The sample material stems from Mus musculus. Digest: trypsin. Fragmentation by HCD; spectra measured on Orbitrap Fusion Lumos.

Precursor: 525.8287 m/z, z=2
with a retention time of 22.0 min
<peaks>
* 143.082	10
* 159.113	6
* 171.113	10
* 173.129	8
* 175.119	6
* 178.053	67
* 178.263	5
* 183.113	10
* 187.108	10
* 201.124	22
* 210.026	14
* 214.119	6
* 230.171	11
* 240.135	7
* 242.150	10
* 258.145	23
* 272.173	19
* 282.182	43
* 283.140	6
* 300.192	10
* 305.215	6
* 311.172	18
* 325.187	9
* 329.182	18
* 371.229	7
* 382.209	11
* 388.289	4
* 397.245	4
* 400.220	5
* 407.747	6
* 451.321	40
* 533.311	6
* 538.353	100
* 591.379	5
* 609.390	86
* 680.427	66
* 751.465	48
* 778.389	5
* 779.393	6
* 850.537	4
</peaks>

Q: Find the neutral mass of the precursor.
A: (m/z − 1.00728) × 2 = 1049.643 Da.

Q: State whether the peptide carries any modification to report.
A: Yes, it is modified: a TMTpro tag on K8.

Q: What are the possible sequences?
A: ISVAAASK[+304.2071]
Conf.: high, 99%

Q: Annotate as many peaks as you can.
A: int. AA (143.082), int. SV-CO (159.113), int. VA (171.113), a2 (173.129), b2-H2O (183.113), int. SV (187.108), b2 (201.124), int. AAA (214.119), int. SVA-H2O (240.135), int. VAA (242.150), int. SVA (258.145), b3-H2O (282.182), b3 (300.192), whole tag (305.215), int. SVAA (329.182), b4 (371.229), y1 (451.321), y2 (538.353), y3-H2O (591.379), y3 (609.390), y4 (680.427), y5 (751.465), y6 (850.537)

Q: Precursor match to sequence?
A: Calculated m/z: 525.8276; error: +2.2 ppm.